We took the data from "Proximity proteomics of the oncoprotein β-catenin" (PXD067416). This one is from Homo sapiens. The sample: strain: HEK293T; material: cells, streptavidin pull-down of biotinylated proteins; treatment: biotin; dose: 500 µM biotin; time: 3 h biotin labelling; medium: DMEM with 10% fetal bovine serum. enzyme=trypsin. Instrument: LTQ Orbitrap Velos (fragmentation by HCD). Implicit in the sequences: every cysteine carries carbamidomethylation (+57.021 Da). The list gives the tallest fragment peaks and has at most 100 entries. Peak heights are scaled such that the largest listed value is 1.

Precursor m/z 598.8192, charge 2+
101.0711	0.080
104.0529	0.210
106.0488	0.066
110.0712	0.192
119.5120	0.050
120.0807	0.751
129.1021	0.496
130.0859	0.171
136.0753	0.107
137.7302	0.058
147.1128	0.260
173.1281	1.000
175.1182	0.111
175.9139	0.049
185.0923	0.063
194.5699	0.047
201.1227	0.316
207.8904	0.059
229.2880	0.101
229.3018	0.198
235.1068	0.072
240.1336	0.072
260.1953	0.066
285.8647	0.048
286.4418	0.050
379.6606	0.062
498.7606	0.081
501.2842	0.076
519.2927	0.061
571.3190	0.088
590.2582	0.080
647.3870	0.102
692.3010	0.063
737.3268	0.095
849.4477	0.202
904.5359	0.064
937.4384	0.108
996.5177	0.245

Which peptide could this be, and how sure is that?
{"SLFSDKQMIK": "99%"}

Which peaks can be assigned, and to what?
Q immonium = 101.0711 | M immonium = 104.0529 | F immonium = 120.0807 | y1-H2O = 129.1021 | y1-NH3 = 130.0859 | y1 = 147.1128 | a2 = 173.1281 | b2 = 201.1227 | internal FS = 235.1068 | y2 = 260.1953 | y8²⁺ = 498.7606 | y4-H2O = 501.2842 | y4 = 519.2927 | y5 = 647.3870 | y7 = 849.4477 | b8 = 937.4384 | y8 = 996.5177

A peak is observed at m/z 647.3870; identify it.
The ion y5 accounts for m/z 647.3870: the last 5 residues (KQMIK), charge 1+.

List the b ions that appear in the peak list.
b2 and b8.

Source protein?
DNA replication licensing factor MCM4 (MCM4, P33991), residues 344 to 353.